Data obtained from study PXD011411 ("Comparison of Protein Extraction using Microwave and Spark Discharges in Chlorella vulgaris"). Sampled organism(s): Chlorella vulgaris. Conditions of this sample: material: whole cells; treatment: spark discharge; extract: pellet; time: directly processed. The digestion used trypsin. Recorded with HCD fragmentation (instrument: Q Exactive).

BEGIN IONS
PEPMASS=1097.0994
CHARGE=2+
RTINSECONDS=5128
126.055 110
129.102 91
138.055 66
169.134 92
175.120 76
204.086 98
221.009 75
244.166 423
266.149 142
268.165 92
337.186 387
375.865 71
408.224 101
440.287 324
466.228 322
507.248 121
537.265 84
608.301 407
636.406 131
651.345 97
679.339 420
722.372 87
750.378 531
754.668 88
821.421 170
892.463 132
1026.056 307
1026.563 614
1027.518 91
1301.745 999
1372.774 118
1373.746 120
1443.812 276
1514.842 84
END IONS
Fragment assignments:
| m/z | ion |
|---|---|
| 244.17 | y2 |
| 440.29 | y4 |
| 636.41 | y6 |
| 1301.75 | y13 |
| 1372.77 | y14 |
| 1443.81 | y15 |
| 1514.84 | y16 |
| 1026.06 | y22++ |
| 337.19 | b4 |
| 408.22 | b5 |
| 608.30 | b7 |
| 679.34 | b8 |
| 750.38 | b9 |
| 821.42 | b10 |
| 892.46 | b11 |
| 129.10 | y1-H2O |
| 651.35 | a8 |
| 266.15 | internal-APP |
| 268.17 | internal-PAV |
| 466.23 | internal-PPAAE |
| 537.27 | internal-PPAAEA |
| 1026.56 | y22++ 13C |
Best hit: AAPPAAEAAAAPTPAVEAPVPVPK
Chance of being right: 0.90
Mods: none
Formula: C100H161N25O30
Calculated mass: 2192.1841 Da
Protein match: SAP domain-containing protein (D9Q98_009197, A0A9D4TNZ7)
Location: 158-181
Precursor neutral mass: 2192.184 Da
Residues the ladder does not order: A6-E7, P12-A18, P19-V20, P21-V22, P23-K24